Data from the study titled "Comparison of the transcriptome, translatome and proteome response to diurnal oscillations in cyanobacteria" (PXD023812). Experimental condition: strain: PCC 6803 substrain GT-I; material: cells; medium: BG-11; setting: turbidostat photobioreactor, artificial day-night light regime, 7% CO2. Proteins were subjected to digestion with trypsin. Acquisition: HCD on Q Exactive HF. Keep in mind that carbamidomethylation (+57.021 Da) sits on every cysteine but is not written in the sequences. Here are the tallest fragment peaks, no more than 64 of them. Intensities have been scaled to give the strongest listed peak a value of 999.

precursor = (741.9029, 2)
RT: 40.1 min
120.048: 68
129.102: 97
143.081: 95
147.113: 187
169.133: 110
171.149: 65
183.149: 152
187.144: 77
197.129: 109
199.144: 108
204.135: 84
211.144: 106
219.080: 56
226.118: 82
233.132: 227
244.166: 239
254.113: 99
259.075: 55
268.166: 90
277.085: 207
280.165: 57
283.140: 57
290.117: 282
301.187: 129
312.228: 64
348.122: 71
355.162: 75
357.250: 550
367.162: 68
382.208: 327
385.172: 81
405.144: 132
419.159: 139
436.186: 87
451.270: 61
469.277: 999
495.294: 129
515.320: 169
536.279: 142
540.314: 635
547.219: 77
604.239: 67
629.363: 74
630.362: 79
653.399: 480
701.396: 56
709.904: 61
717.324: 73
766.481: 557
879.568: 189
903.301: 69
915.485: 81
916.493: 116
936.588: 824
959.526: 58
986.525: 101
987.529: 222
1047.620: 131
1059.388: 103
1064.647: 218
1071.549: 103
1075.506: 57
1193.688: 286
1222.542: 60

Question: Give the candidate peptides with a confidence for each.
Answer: AAM(ox)EQGLLLAPAGPK, 99%

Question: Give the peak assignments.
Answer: y1-H2O 129.102, b2 143.081, y1 147.113, internal AM(ox) 219.080, b3-CH4SO 226.118, y2 244.166, internal M(ox)E-H2O 259.075, internal M(ox)E 277.085, b3 290.117, y3 301.187, internal AM(ox)E 348.122, b4-CH4SO 355.162, internal M(ox)EQ 405.144, b4 419.159, y5 469.277, y6 540.314, b5 547.219, b6 604.239, y7 653.399, p-CH4SO++ 709.904, b7 717.324, y8 766.481, y9 879.568, y10 936.588, y11-NH3 1047.620, y11 1064.647, y12 1193.688